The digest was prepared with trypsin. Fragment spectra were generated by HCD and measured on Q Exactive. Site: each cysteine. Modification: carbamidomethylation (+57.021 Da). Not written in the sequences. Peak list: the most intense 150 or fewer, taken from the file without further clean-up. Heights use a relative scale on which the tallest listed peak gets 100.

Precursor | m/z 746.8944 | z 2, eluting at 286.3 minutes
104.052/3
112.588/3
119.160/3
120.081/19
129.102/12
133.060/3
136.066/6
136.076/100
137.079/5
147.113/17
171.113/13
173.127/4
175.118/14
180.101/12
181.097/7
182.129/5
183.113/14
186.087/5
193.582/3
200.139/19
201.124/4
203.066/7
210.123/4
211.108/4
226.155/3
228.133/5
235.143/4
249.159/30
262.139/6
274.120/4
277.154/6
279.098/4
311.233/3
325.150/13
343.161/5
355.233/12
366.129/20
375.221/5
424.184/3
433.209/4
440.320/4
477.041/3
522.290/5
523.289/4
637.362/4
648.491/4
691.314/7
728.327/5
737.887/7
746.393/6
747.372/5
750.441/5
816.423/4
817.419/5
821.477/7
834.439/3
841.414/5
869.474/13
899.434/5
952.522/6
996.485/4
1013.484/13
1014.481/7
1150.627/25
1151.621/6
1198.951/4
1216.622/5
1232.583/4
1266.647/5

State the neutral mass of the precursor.
1491.774 Da. Working: subtract the proton mass 1.00728 from the m/z, then multiply by 2.

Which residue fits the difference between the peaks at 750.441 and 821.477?
Taking the difference yields 71.036, in agreement with alanine (A), residue mass 71.037.

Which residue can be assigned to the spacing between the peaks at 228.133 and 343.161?
Gap of 115.028 observed, consistent with residue mass 115.027 for aspartate (D).

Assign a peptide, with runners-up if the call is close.
QVDPTMALSVYLR [firm]

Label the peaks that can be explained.
175.12: y1
637.36: y5
750.44: y6
821.48: y7
952.52: y8
1150.63: y10
228.13: b2
343.16: b3
210.12: b2-18
211.11: b2-17
325.15: b3-18
200.14: a2
737.89: parent-18^2
104.05: imm M
136.08: imm Y
137.08: imm Y+i
1151.62: y10+i

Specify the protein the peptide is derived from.
Clathrin heavy chain (TRIADDRAFT_51044, B3SAN9, Trichoplax adhaerens), residues 471 to 483.

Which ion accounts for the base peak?
Ion imm Y is the peak at m/z 136.076: the immonium ion of tyrosine.

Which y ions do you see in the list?
y1, y5, y6, y7, y8 and y10.